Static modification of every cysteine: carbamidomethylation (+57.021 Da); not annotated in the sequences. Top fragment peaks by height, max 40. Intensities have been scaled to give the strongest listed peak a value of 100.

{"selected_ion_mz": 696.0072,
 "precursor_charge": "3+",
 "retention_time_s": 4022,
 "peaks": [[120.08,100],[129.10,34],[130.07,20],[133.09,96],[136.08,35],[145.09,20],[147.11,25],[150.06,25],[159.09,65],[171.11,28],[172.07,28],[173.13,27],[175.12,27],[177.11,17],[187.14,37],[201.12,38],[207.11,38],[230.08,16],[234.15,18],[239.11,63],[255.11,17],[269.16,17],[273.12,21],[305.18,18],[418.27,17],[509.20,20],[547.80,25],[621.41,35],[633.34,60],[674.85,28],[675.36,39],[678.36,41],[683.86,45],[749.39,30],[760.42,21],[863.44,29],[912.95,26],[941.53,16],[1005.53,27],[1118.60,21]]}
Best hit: LGEVHPSEM(ox)INNAENLFR
Match confidence: 85%
Also possible: something unlisted (15%)
Mods: oxidation on M9
Molecular formula: C89H140N26O30S
Mass error: +2.3 ppm
Explained intensity: 24%
Bonds covered: 6 of 17
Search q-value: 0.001
Peak annotations:
175.12  y1
678.36  y5
749.39  y6
863.44  y7
171.11  b2
633.34  b6
120.08  immonium F

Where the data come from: In terms of species, the sample is from Homo sapiens. Study of adaptive kinome responses to the farnesyltransferase inhibitor tipifarnib in an HRAS Q61K mutant fusion-negative rhabdomyosarcoma cell line. Cells were exposed to 100 nM tipifarnib for 24 or 48 hours, and active kinases were captured by multiplexed kinase inhibitor beads for LC-MS profiling. Sample details: strain: SMS-CTR; material: rhabdomyosarcoma cell line; genotype: HRAS Q61K mutant; extract: multiplexed kinase inhibitor bead enrichment. Peptides were produced with trypsin as the protease. The peptide ions were fragmented by HCD; the mass spectrometer was Q Exactive HF.